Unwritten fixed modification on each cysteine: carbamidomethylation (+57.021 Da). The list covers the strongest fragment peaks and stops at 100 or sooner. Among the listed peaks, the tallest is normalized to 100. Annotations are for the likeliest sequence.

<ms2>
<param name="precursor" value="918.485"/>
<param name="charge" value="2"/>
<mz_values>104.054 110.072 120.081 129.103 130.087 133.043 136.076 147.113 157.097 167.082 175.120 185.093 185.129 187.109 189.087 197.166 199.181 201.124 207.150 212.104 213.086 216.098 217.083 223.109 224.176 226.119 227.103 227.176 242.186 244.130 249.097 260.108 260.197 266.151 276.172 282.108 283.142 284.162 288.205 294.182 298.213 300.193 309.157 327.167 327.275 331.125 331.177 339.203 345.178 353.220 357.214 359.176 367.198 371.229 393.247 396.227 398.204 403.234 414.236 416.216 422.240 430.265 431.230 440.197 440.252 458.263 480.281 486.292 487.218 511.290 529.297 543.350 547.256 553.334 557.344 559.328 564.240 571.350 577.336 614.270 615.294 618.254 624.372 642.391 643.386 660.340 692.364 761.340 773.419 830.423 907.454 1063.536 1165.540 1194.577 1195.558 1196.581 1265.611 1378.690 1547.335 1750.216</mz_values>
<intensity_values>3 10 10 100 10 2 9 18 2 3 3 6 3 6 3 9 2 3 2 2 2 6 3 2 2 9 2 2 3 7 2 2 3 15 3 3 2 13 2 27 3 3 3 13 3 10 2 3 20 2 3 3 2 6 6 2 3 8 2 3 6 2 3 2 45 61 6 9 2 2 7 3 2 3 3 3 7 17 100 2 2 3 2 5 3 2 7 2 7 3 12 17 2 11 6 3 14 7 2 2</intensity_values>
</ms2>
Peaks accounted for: 104.054 is immonium M, 120.081 is immonium F, 129.103 is y1-H2O, 130.087 is y1-NH3, 147.113 is y1, 157.097 is GV internal, 167.082 is PS-H2O internal, 185.093 is PS internal, 185.129 is IA internal, 187.109 is VS internal, 189.087 is a2, 199.181 is LI-CO internal, 213.086 is DP internal, 216.098 is SQ internal, 217.083 is b2, 227.176 is LI internal, 242.186 is KL internal, 244.130 is DK internal, 260.108 is AMG internal, 266.151 is PSV-H2O internal, 276.172 is y2-H2O, 284.162 is PSV internal, 294.182 is y2, 298.213 is LIA internal, 327.167 is b3-H2O, 331.125 is SQD internal, 345.178 is b3, 357.214 is DKL internal, 359.176 is AMGV internal, 393.247 is y3, 430.265 is a4, 431.230 is PSVF internal, 440.252 is b4-H2O, 458.263 is b4, 480.281 is y4, 543.350 is a5, 553.334 is b5-H2O, 559.328 is y5-H2O, 571.350 is b5, 577.336 is y5, 624.372 is b6-H2O, 642.391 is b6, 692.364 is y6, 773.419 is b7, 907.454 is y8, 1063.536 is y10, 1194.577 is y11, 1265.611 is y12, 1378.690 is y13
Interpretation: TDKLIAMGVSQDPSVFK
Reliability: 0.99
Could also be: none found
PTMs: none | Molecular formula: C81H134N20O26S | Explained intensity: 78% | Species: Neurospora crassa | Precursor neutral mass: 1834.955 Da

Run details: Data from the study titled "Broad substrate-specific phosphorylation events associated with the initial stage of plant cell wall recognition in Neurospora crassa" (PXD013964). Sampled organism(s): Neurospora crassa. Conditions of this sample: strain: FGSC 2489; genotype: wild type; medium: Vogel's salts, pre-grown on 2% sucrose; treatment: D-xylose; dose: 2 mM; time: 2 minute. The peptides come from proteins digested with trypsin. What were the spectra measured on? Q Exactive.